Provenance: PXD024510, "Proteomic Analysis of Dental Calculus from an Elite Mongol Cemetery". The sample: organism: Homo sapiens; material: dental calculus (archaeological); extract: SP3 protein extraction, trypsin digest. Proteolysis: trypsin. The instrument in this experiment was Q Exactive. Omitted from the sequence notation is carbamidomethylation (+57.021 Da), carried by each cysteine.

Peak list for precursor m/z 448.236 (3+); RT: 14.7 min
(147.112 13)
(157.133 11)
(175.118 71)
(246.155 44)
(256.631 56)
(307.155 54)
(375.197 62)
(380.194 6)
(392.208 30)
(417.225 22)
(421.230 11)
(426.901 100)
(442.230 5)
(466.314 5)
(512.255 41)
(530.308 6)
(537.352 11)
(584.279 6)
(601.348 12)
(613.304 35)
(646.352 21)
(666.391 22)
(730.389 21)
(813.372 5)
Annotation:
y1	175.118
y2	246.155
y3	375.197
y4	512.255
y4++	256.631
y5	613.304
y5++	307.155
b3	417.225
b4	530.308
b5	601.348
b6	730.389
b4-CH4SO	466.314
b5-CH4SO	537.352
b6-CH4SO	666.391
precursor-CH4SO+++	426.901
precursor-H2O+++	442.230
Proposed peptides:
  RM[Oxidation]ILAETHEAR 0.99
PTMs: oxidation on M2
Chemical formula: C55H95N19O18S
Theoretical neutral mass: 1341.6823 Da
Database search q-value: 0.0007
Observed mass: 1341.686 Da